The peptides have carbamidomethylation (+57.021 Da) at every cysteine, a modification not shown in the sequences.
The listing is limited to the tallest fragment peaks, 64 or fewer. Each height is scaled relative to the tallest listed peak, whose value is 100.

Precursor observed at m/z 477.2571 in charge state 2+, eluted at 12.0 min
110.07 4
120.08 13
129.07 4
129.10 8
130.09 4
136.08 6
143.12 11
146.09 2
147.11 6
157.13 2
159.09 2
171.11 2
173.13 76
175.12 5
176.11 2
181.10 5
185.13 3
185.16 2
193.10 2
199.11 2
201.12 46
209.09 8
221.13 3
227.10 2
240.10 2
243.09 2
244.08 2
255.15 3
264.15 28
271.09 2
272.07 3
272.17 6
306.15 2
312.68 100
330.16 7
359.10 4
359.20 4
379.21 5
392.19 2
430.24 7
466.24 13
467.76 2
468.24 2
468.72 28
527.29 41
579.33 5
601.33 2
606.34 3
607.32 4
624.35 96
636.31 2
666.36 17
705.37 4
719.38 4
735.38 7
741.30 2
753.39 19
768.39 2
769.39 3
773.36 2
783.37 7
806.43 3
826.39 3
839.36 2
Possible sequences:
  SLEPPASPR	almost certain
Chemical formula: C41H68N12O14
Mass error: +1.9 ppm
Share of listed intensity explained: 69%
Bonds covered: 7 of 8
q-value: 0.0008
Order taken from the database: S1-L2
Assignments:
a2 173.13
y1 175.12
internal EP-CO 199.11
b2 201.12
internal EP-H2O 209.09
internal EP 227.10
y2-NH3 255.15
y5²⁺ 264.15
y2 272.17
y6²⁺ 312.68
b3 330.16
y3 359.20
y4 430.24
y5 527.29
y6-H2O 606.34
y6-NH3 607.32
y6 624.35
y7-H2O 735.38
y7 753.39

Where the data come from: The origin of the sample is Scophthalmus maximus. Recorded for this sample: material: liver lipid droplets; time: 48 hours post-injection; treatment: PBS injection (control). Enzyme used for proteolysis: trypsin. The instrument in this experiment was Q Exactive HF; ions were fragmented by HCD.